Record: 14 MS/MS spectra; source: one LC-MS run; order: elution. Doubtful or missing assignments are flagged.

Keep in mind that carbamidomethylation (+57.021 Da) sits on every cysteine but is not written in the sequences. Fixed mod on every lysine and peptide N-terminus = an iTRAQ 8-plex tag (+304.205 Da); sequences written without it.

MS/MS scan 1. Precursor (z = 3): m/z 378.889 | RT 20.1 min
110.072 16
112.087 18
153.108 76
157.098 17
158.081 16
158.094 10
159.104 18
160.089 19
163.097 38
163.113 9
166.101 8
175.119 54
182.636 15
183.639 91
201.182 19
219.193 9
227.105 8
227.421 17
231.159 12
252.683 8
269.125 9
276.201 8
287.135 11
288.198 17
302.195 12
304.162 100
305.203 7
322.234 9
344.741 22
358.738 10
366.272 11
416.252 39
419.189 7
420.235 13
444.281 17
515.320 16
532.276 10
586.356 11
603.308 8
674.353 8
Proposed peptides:
- RAALDER: 99%
PTMs: only the fixed ones
Molecular formula: C40[13C]7H83N16[15N]O15
Assignments:
y2	304.16
y1	175.12
b5^2+	416.25
imm(R-NH3)	112.09
b2-NH3	515.32
b1^2+	231.16
b3^2+	302.20
y2-NH3	287.14
b3-NH3	586.36
y4	532.28
b4^2+	358.74
y1-NH3	158.09
y5	603.31
y6	674.35
y3	419.19

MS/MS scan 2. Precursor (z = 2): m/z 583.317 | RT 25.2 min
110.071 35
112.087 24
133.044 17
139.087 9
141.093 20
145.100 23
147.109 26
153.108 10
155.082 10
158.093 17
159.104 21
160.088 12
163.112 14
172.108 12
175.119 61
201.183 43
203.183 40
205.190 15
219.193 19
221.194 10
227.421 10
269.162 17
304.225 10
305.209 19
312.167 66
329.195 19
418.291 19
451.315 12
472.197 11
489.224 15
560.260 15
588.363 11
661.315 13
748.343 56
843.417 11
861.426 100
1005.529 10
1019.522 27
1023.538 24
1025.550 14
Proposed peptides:
- LSTACPGR: 99%
PTMs: only the fixed ones
Molecular formula: C41[13C]7H84N15[15N]O15S
Source protein: Exportin-2 (CSE1L, A0A8C2SFR4)
Protein positions: 984-991
Assignments:
y3-NH3	312.17
y1	175.12
y7	748.34
imm(R-NH3)	112.09
y3	329.20
b1	418.29
imm(C(cam))	133.04
y1-NH3	158.09
y4	489.22
y5	560.26
y6	661.32
y4-NH3	472.20
b3-H2O	588.36

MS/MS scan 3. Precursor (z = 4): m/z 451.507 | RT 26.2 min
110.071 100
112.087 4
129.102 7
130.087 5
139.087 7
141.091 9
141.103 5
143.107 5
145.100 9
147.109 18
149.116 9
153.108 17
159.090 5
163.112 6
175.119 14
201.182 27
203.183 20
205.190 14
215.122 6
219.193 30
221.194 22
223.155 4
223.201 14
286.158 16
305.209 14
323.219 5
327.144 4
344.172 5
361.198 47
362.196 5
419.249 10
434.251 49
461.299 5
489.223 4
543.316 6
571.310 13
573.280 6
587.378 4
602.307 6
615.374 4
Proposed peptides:
- EHIKNPDWR: 99%
PTMs: only the fixed ones
Molecular formula: C67[13C]14H127N23[15N]2O21
Source protein: Importin subunit beta-1 (KPNB1, A0A452ENC7)
Protein positions: 373-381
Assignments:
imm(H)	110.07
b1	434.25
y2	361.20
b2^2+	286.16
whole tag	305.21
y1	175.12
b2	571.31
y4	573.28
a2	543.32
imm(W)	159.09
y2-NH3	344.17
imm(R-NH3)	112.09

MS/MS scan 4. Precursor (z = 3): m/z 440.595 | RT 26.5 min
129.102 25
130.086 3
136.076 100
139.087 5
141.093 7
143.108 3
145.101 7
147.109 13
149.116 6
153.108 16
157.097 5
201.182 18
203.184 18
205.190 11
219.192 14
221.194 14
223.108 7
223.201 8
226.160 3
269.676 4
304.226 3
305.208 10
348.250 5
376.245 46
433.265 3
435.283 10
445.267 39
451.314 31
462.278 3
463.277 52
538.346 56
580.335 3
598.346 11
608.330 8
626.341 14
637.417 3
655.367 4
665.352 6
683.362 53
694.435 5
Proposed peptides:
- ASYGVSK: 99%
PTMs: only the fixed ones
Molecular formula: C45[13C]14H98N14[15N]2O17
Assignments:
imm(Y)	136.08
y2	538.35
b4	683.36
b2	463.28
b1	376.25
b2-H2O	445.27
y1	451.31
GV-CO internal	129.10
b3	626.34
a3	598.35
a2	435.28
whole tag	305.21
b3-H2O	608.33
b4-H2O	665.35
a1	348.25
GV internal	157.10
y4	694.44
y2^2+	269.68
a4	655.37
y3	637.42
y1^2+	226.16

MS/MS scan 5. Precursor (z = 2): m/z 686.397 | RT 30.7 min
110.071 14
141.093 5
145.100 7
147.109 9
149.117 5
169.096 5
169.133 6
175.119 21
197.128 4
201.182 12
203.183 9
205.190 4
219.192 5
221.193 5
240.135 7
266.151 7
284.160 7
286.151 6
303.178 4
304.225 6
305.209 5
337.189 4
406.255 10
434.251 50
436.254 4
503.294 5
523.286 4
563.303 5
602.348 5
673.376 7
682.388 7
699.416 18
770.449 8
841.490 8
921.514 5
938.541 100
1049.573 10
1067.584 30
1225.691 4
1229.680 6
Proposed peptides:
- EPAAPVSIQR: 99%
PTMs: only the fixed ones
Molecular formula: C53[13C]7H102N17[15N]O18
Assignments:
y9	938.54
b1	434.25
y1	175.12
y6	699.42
a1	406.26
y8	841.49
b4	673.38
PAA internal	240.14
y6-NH3	682.39
PVS-H2O internal	266.15
PVS internal	284.16
y2-NH3	286.15
PV-CO internal	169.13
b3	602.35
y9-NH3	921.51
y4	503.29
PA internal	169.10
PV internal	197.13
PAAPV internal	436.25
y2	303.18
PAAP internal	337.19
PAAPVS internal	523.29

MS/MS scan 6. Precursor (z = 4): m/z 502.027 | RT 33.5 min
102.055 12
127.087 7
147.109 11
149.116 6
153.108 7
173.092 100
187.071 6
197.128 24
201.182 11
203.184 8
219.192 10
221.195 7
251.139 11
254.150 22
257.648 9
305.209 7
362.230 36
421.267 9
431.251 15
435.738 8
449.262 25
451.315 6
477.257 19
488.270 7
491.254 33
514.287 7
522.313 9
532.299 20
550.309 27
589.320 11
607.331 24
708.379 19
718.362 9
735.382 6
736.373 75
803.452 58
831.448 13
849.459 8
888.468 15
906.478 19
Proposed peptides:
- DRYGGQPLFSEK: 60%
Assignments:
b6^2+	491.25
imm(E)	102.06
y1	451.32

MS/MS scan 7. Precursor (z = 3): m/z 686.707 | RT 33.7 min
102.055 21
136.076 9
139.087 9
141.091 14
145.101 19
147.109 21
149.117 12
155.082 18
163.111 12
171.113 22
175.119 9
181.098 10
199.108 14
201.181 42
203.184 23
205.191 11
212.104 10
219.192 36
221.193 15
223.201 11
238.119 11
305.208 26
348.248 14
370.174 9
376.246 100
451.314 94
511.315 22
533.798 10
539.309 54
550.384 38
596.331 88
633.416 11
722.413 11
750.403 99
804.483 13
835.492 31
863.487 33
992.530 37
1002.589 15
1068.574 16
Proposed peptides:
- AYGPGIEPTGNM[Oxidation]VK: 99%
PTMs: oxidation on M12
Molecular formula: C77[13C]14H148N22[15N]2O27S
Source protein: Filamin A (FLNA, A0A452E7C9)
Protein positions: 286-299
Assignments:
b1	376.25
b5	750.40
y1	451.31
b3	596.33
b2	539.31
y2	550.38
b7	992.53
b6	863.49
a6	835.49
whole tag	305.21
GI internal	171.11
a2	511.32
imm(E)	102.06
GP internal	155.08
a1	348.25
PT internal	199.11
y5-CH4SO	804.48
a5	722.41
y3-CH4SO	633.42
y7^2+	533.80
PT-H2O internal	181.10
GPG internal	212.10
imm(Y)	136.08

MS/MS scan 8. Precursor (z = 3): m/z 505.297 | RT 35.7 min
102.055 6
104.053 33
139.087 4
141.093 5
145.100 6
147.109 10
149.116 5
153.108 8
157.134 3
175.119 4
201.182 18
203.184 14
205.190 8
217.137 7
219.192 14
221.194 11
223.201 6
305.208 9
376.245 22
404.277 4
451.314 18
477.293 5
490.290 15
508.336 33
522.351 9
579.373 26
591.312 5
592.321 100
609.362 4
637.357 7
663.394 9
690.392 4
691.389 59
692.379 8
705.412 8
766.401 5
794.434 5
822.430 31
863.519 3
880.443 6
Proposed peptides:
- ATDVMIAGK: 99%
PTMs: only the fixed ones
Molecular formula: C52[13C]14H116N16[15N]2O19S
Assignments:
b3	592.32
b4	691.39
imm(M)	104.05
y2	508.34
b5	822.43
y3	579.37
b1	376.25
y1	451.31
a4	663.39
whole tag	305.21
a5	794.43
b2	477.29

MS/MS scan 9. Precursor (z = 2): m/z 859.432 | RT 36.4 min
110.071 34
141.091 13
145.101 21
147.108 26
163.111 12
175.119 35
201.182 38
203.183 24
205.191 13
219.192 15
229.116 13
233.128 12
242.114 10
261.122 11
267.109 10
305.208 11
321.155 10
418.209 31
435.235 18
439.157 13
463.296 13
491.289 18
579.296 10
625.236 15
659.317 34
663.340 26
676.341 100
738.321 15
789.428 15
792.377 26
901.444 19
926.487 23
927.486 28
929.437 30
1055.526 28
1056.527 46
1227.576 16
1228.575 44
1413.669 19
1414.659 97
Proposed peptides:
- WGDEHIPGSPYR: 99%
PTMs: only the fixed ones
Molecular formula: C71[13C]7H112N21[15N]O22
Assignments:
y6	676.34
y1	175.12
imm(H)	110.07
y6-NH3	659.32
y3-NH3	418.21
b5	929.44
y9	1055.53
b3	663.34
b4	792.38
y8	926.49
a5	901.44
b1	491.29
y3	435.24
y11	1227.58
y7	789.43
a1	463.30
GDEH internal	439.16
PY-CO internal	233.13
PY internal	261.12
EH internal	267.11
y2-NH3	321.16
y5	579.30
PGS internal	242.11

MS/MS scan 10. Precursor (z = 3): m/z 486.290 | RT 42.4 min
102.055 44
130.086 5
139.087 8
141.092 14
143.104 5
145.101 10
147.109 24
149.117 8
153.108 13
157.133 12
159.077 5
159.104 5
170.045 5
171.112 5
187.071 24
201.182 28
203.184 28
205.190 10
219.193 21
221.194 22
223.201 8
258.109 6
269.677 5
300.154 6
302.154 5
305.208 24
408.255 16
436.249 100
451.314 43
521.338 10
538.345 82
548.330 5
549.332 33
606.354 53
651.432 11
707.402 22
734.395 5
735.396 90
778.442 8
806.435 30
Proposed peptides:
- MLGEALSK: 99%
PTMs: only the fixed ones
Molecular formula: C50[13C]14H113N15[15N]2O18S
Source protein: Prohibitin (PHB2, A0A452EYS8)
Protein positions: 237-244
Assignments:
b1	436.25
b4	735.40
y2	538.35
b3	606.35
imm(E)	102.06
y1	451.31
b2	549.33
b5	806.44
GE internal	187.07
whole tag	305.21
a4	707.40
a1	408.26
y3	651.43
a2	521.34
a5	778.44
LGE internal	300.15
GEA internal	258.11
LG internal	171.11
y2^2+	269.68
GE-CO internal	159.08

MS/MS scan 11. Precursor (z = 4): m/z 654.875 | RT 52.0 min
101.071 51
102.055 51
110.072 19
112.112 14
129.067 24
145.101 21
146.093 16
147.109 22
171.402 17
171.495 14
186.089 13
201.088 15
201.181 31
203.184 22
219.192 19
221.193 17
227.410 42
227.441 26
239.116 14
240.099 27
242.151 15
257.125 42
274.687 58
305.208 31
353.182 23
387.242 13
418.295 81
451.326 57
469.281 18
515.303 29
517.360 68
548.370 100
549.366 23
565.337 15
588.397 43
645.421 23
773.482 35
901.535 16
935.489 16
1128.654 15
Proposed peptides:
- LVAGQQQVLQQLAEEEPK: 99%
PTMs: only the fixed ones
Molecular formula: C101[13C]14H194N30[15N]2O36
Assignments:
y2	548.37
b1	418.30
b2	517.36
y2^2+	274.69
y1	451.33
imm(Q)	101.07
imm(E)	102.06
b3	588.40
b5	773.48
whole tag	305.21
AG internal	129.07
b4	645.42
b6	901.54
y5	935.49
b8	1128.65

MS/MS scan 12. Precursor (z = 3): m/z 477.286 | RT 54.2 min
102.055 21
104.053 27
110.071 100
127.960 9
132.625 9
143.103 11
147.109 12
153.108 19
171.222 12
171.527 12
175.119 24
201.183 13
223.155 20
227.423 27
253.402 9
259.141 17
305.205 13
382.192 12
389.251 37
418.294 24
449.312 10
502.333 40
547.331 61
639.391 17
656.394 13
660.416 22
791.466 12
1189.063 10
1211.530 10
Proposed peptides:
- LELMHILTR: 99%
PTMs: only the fixed ones
Molecular formula: C57[13C]7H112N17[15N]O16S
Source protein: Caspase-3 (CASP3, H9B8T7)
Protein positions: 230-238
Assignments:
imm(H)	110.07
b2	547.33
y4	502.33
y3	389.25
imm(M)	104.05
y1	175.12
b1	418.29
b3	660.42
imm(E)	102.06
y5	639.39
y2-NH3	259.14
b4	791.47
LMH internal	382.19

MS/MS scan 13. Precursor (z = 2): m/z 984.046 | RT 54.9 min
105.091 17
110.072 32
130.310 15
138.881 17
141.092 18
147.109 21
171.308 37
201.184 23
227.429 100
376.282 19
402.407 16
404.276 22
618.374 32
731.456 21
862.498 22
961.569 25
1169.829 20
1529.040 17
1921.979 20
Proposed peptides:
- VVDLMVHMASKE: 90%
PTMs: only the fixed ones
Molecular formula: C72[13C]14H147N21[15N]2O24S2
Assignments:
imm(H)	110.07
b3	618.37
b6	961.57
b1	404.28
b5	862.50
b4	731.46
a1	376.28

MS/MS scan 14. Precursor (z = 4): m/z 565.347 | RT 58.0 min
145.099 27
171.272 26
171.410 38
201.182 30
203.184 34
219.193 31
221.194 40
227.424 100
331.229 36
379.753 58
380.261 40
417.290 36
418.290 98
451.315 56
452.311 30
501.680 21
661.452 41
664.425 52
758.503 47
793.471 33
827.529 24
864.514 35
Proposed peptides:
- LFVEALGQIGPAPPLK: 90%
PTMs: only the fixed ones
Molecular formula: C93[13C]14H176N24[15N]2O26
Assignments:
b1	418.29
y4^2+	379.75
y1	451.32
b3	664.43
y4	758.50
y3	661.45
y3^2+	331.23
b5	864.51
b4	793.47

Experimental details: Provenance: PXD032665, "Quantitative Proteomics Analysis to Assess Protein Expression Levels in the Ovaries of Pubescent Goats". Origin (species): Capra hircus. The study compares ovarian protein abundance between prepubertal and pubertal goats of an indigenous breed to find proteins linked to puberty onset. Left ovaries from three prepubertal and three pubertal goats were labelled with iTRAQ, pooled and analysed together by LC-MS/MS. Recorded for this sample: strain: Anhui white goat; material: ovary; itraq mix: prepubertal and pubertal ovaries. Cleaved with trypsin. These spectra were measured on Q Exactive HF.